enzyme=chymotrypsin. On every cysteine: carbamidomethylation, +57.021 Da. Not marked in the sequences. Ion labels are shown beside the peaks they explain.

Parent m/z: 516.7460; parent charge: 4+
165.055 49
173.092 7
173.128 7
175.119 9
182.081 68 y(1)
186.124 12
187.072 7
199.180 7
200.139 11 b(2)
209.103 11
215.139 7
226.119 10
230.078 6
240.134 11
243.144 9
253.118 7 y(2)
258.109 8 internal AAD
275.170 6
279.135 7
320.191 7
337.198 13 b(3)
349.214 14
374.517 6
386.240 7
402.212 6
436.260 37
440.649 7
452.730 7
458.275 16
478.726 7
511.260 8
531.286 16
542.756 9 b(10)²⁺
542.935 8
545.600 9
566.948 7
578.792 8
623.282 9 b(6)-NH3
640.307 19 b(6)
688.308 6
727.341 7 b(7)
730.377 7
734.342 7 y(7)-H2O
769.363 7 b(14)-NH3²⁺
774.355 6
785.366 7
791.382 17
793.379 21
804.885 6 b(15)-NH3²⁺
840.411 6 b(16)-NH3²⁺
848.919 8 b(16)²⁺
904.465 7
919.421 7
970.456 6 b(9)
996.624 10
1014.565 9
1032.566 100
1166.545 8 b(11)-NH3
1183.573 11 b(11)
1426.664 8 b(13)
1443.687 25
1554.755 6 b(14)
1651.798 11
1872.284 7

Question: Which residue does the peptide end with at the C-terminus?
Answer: Tyrosine (Y).

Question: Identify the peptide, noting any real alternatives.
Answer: {"KAHSTDSKDNVENKAADAY": "99%"}

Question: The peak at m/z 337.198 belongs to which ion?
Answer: Peak at m/z 337.198, assigned b(3): the first 3 residues (KAH), charge 1+.